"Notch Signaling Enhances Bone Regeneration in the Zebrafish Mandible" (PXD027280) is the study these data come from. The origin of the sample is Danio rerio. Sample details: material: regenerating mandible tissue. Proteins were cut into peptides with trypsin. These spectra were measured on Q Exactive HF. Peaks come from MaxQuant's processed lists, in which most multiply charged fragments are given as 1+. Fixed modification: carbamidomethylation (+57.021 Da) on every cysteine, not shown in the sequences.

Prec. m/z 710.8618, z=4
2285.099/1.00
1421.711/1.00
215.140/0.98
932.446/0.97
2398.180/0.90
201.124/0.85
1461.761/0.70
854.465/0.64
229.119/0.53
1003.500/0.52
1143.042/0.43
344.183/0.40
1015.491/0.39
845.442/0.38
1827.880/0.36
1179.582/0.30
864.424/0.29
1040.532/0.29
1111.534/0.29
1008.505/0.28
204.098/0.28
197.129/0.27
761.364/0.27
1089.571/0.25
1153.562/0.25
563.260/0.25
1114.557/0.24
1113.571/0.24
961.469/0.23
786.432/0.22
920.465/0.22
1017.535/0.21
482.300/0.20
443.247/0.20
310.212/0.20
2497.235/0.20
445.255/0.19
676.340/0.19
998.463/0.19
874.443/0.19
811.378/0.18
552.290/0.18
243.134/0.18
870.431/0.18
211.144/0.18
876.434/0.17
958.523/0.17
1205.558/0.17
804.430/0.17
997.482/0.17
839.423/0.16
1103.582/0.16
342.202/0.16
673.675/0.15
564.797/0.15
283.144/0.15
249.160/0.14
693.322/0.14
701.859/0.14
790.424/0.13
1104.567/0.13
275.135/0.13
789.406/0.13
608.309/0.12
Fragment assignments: 445.255 y4; 608.309 y5; 997.482 y8; 1153.562 y10; 1827.880 y16; 1114.557 y20 2+; 2285.099 y21; 1143.042 y21 2+; 2398.180 y22; 2497.235 y23; 215.140 b2; 344.183 b3; 443.247 b4; 1089.571 y10-CH4SO; 197.129 b2-H2O; 342.202 internal IEV
Possible sequences: {"TIEVIGGTELHDATIHGVEM(ox)LYAAQR": "90%"}
Modifications: oxidation on M20
Precursor error: +0.2 ppm
Intensity explained: 31%
Bonds covered: 10 of 25
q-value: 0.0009
Organism: Danio rerio